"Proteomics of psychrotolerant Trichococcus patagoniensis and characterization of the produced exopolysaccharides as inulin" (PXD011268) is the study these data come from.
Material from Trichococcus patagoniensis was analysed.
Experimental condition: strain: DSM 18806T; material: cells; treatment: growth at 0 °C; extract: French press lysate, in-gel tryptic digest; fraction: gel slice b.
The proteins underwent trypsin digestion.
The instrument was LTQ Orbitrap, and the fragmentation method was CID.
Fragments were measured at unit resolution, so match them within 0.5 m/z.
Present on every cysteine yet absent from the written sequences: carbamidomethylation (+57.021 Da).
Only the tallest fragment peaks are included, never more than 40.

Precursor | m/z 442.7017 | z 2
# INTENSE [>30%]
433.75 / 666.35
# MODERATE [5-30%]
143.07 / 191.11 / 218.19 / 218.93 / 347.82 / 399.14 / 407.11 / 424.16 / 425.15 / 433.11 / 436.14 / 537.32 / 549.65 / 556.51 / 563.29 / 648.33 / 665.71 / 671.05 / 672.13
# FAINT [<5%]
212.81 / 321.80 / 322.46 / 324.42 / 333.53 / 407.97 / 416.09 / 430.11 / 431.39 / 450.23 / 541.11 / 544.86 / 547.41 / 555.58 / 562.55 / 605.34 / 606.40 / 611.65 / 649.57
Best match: SMETNFR - almost certain, 99%
Error: +3.4 ppm
Bond coverage: 4 of 6
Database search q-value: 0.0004
Source protein: Ribonuclease J (rnj, A0A2T5IRA8)
Protein positions: 260-266
Organism: Trichococcus patagoniensis
Measured neutral mass: 883.389 Da
Residues the ladder does not order: S1-M2, F6-R7
Ion assignments: 666.35 = y(5); 433.75 = precursor-H2O²⁺; 537.32 = y(4); 218.93 = b(2); 191.11 = a(2); 648.33 = y(5)-H2O; 436.14 = y(3); 347.82 = b(3); 563.29 = b(5)